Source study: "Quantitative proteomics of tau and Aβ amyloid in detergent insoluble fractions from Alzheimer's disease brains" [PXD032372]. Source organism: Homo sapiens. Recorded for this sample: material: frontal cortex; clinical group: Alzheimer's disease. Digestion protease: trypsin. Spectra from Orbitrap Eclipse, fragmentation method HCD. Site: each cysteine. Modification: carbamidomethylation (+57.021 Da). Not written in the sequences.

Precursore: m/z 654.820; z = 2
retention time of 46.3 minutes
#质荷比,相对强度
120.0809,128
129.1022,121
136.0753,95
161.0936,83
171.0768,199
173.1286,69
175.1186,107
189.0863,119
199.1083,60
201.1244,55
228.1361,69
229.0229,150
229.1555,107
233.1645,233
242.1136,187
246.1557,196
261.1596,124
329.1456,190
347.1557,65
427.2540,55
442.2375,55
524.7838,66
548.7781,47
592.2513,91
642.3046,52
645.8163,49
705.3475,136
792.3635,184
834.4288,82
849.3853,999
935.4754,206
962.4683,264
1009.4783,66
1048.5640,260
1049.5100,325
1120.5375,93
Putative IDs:
1. TSASIGSLCADAR 90%
Modifications: only the fixed ones; Calculated mass: 1307.6140 Da; Matched intensity: 60%; Bond coverage: 8 of 12; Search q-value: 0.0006; Precursor neutral mass: 1307.625 Da
Annotation: a2+ = 161.0936 | b2-H2O+ = 171.0768 | internal SI-CO = 173.1286 | y1+ = 175.1186 | b2+ = 189.0863 | internal SI = 201.1244 | b3-H2O+ = 242.1136 | y2+ = 246.1557 | b4-H2O+ = 329.1456 | b4+ = 347.1557 | y5+ = 592.2513 | y7+ = 792.3635 | y8+ = 849.3853 | y9+ = 962.4683 | y10+ = 1049.5100 | y11+ = 1120.5375